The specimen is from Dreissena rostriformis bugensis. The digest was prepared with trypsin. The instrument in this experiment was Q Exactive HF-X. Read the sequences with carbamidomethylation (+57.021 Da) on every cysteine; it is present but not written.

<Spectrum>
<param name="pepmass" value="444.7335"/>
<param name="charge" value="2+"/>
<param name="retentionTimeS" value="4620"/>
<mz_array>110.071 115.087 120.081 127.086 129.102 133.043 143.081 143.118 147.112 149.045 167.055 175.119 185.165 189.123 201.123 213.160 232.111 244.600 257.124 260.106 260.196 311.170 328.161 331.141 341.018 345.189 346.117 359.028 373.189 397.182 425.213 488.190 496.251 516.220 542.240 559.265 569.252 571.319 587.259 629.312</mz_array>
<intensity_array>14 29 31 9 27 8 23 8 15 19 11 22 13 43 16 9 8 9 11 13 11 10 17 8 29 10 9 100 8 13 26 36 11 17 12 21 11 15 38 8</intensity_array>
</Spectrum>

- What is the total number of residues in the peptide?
  It contains 10 residues.

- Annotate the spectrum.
  115.087  a2
133.043  imm C(cam)
143.081  b2
189.123  y2
257.124  b4
328.161  b5
331.141  int(ACV)
346.117  int(GGAC)
373.189  int(CVL)
488.190  b6
559.265  a7
569.252  b7-H2O
587.259  b7

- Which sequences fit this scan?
  1. AAGGACVLVA: 0.99

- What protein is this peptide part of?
  Large ribosomal subunit protein uL15 (DPMN_008500, A0A9D4RZA9, Dreissena polymorpha), residues 138 to 147.

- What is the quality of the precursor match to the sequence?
  The theoretical m/z is 444.7340, which gives an error of -1.2 ppm.

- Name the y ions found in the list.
  y2.